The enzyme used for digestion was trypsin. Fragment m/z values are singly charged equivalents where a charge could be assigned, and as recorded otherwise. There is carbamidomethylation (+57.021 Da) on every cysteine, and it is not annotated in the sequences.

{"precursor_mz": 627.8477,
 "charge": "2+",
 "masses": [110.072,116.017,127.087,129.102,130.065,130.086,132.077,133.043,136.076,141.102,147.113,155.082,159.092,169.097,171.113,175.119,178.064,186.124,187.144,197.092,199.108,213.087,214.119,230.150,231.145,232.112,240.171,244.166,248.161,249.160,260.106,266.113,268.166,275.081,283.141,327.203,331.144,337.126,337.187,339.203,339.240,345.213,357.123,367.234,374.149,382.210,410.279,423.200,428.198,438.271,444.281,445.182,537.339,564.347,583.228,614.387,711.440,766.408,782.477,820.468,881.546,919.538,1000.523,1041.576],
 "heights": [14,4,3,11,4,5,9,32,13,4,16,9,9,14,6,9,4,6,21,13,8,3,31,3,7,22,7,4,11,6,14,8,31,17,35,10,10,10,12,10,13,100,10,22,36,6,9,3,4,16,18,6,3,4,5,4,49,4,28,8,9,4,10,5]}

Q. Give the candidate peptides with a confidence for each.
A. VNCVAPGIVPTK
ID confidence: near certain, 99%

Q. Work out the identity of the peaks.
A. y1 (147.113) | y2 (248.161) | y3 (345.213) | y4 (444.281) | y6 (614.387) | y7 (711.440) | y8 (782.477) | y9 (881.546) | y10 (1041.576) | b2 (214.119) | b3 (374.149) | y1-H2O (129.102) | y1-NH3 (130.086) | y2-H2O (230.150) | y3-H2O (327.203) | b2-NH3 (197.092) | b3-NH3 (357.123) | a2 (186.124) | int(PG-CO) (127.087) | int(AP-CO) (141.102) | int(PG) (155.082) | int(AP) (169.097) | int(VA) (171.113) | int(PT) (199.108) | int(CV-CO) (232.112) | int(CV) (260.106) | int(VAP) (268.166) | int(NC) (275.081) | int(CVA) (331.144) | int(APGI) (339.203) | int(PGIV) (367.234) | int(CVAP) (428.198) | immonium C(cam) (133.043)

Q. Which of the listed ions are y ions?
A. y1, y2, y3, y4, y6, y7, y8, y9 and y10.